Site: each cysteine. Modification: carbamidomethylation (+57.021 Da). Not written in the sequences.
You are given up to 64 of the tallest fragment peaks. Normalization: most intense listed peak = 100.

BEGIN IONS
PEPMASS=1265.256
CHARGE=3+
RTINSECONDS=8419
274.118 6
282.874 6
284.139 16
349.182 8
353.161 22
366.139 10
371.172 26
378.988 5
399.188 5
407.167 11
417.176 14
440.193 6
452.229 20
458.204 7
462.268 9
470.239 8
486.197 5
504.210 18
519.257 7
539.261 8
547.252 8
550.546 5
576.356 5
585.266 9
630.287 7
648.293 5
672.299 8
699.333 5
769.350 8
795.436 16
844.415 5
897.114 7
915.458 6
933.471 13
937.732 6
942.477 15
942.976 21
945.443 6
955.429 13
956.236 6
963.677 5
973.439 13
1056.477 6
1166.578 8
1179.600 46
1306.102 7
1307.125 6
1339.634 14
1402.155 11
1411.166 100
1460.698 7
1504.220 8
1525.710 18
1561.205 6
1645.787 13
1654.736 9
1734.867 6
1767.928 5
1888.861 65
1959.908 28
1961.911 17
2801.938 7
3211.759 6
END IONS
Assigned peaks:
274.118	int WS
284.139	int PW
349.182	y3
353.161	int WSP-H2O
371.172	int WSP
417.176	b3
458.204	int SPWS
462.268	y4
470.239	int PWSV
486.197	b4-H2O
504.210	b4
547.252	int PQTGY
795.436	y7
945.443	a8
955.429	b8-H2O
973.439	b8
1179.600	y11
1339.634	y12
1402.155	y25-H2O^2
1411.166	y25^2
1460.698	y26^2
1504.220	y27^2
1525.710	y13
1645.787	y29^2
1654.736	y14
1888.861	y16
1959.908	y17
Suggested sequence: TEWSPWSVPQTGYTTLAPHEWCPGTEGYILSSR (0.90)
Chemical formula: C172H245N43O53S; Calculated mass: 3792.7519 Da; Matched intensity: 64%; Protein match: Cytokine receptor-like factor 3 (LOC115575493, A0A671X5X8); Position in protein: 255-287

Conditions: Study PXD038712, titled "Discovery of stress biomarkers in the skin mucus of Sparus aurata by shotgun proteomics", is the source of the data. The sample was obtained from Sparus aurata. Recorded for this sample: material: skin mucus; treatment: hypoxia. Digest: trypsin. Mass spectrometer: Q Exactive.